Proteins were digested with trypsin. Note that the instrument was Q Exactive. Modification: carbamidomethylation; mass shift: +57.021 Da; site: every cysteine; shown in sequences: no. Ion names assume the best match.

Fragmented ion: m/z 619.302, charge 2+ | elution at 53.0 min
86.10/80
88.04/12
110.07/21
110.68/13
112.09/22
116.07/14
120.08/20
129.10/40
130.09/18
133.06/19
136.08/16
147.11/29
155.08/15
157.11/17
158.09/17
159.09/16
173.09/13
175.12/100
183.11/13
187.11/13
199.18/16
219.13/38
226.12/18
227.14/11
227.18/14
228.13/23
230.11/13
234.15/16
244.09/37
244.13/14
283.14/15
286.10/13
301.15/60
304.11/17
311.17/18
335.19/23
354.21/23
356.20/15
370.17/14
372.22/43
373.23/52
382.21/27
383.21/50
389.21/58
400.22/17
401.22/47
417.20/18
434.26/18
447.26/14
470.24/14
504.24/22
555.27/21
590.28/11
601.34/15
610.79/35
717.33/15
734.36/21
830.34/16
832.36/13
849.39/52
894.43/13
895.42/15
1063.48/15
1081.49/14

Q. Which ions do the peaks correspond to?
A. 175.12 = y1, 389.21 = y3, 504.24 = y4, 895.42 = y7, 1081.49 = y8, 734.36 = b5, 849.39 = b6, 1063.48 = b8, 157.11 = y1-H2O, 158.09 = y1-NH3, 717.33 = b5-NH3, 832.36 = b6-NH3, 610.79 = p-NH3++, 86.10 = L/I immonium, 88.04 = D immonium, 112.09 = R-NH3 immonium, 136.08 = Y immonium, 159.09 = W immonium

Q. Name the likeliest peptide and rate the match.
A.
1. RWIYDDVDR (prob. 99%)

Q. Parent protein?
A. Calumenin b (calub, A0A8C4IGT2), residues 103 to 111.

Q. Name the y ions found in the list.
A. y1, y3, y4, y7 and y8.